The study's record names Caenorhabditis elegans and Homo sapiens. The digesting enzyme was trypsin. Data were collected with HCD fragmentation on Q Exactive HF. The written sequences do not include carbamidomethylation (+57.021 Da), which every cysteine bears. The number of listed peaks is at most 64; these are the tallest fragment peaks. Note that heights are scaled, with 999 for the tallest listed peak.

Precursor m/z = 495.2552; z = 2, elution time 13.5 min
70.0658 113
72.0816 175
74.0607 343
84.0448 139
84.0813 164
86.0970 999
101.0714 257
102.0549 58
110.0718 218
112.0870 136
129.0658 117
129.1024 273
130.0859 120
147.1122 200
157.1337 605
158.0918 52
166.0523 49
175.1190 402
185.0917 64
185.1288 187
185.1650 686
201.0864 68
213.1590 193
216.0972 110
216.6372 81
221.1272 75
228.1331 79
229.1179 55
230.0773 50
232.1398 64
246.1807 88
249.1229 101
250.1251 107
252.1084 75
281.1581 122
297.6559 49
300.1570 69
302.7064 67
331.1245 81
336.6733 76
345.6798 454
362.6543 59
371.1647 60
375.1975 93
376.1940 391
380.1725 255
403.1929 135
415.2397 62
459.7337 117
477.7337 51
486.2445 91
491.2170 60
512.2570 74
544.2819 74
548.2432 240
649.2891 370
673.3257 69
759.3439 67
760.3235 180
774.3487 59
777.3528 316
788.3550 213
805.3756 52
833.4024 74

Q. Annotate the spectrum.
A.
175.1190 → y1 +R
232.1398 → y2 +G
376.1940 → y4 +GS
491.2170 → y5 +D
548.2432 → y6 +G
649.2891 → y7 +T
777.3528 → y8 +Q
213.1590 → b2 +IV
158.0918 → y1-NH3
759.3439 → y8-H2O
760.3235 → y8-NH3
380.1725 → y8-H2O(2+)
185.1650 → a2
486.2445 → p-H2O(2+)
228.1331 → int(VQ)
230.0773 → int(GDG)
331.1245 → int(TGDG)
72.0816 → immonium V
74.0607 → immonium T
84.0448 → immonium Q-NH3
86.0970 → immonium L/I
101.0714 → immonium Q
112.0870 → immonium R-NH3

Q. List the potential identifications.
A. IVQTGDGSGR
Probability correct: 99%

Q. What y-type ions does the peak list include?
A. y1, y2, y4, y5, y6, y7 and y8.

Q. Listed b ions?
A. b2.

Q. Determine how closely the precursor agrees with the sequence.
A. Theoretical m/z 495.2542; mass error +2.1 ppm.

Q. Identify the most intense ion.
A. Ion immonium L/I is the peak at m/z 86.0970: the immonium ion of leucine or isoleucine.